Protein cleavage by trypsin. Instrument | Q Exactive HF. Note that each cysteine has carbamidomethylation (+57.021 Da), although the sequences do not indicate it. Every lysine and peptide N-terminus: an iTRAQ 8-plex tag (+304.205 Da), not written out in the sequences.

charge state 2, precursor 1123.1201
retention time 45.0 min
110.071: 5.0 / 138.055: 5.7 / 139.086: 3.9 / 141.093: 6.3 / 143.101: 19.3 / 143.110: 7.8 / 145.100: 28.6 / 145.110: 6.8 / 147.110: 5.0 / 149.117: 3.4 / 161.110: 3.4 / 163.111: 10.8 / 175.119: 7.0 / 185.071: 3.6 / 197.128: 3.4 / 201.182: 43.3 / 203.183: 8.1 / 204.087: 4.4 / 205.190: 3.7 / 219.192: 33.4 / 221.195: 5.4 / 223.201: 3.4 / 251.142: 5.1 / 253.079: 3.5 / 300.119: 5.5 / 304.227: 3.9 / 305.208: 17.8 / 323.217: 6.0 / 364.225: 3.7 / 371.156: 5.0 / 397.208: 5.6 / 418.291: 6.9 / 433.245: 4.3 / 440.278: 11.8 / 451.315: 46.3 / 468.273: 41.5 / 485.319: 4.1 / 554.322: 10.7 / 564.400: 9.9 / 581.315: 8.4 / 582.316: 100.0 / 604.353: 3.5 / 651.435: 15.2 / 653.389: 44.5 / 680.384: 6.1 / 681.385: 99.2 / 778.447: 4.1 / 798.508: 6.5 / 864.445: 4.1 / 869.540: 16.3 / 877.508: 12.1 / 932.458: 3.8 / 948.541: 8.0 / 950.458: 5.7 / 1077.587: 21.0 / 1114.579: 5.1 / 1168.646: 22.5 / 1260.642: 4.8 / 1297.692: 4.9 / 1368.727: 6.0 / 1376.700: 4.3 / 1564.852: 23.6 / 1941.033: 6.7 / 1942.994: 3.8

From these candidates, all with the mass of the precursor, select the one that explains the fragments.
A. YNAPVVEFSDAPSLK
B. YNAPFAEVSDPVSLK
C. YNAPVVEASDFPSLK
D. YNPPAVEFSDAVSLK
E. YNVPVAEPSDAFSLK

E = YNVPVAEPSDAFSLK.

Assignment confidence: very strong, 99%
Ions assigned: 197.128 is int VP, 300.119 is int PSD, 371.156 is int PSDA, 397.208 is int PVAE, 440.278 is a1, 451.315 is y1, 468.273 is b1, 554.322 is a2, 564.400 is y2, 582.316 is b2, 651.435 is y3, 653.389 is a3, 681.385 is b3, 778.447 is b4, 798.508 is y4, 869.540 is y5, 877.508 is b5, 948.541 is b6, 1077.587 is b7, 1168.646 is y8, 1297.692 is y9, 1368.727 is y10, 1376.700 is b10, 1564.852 is y12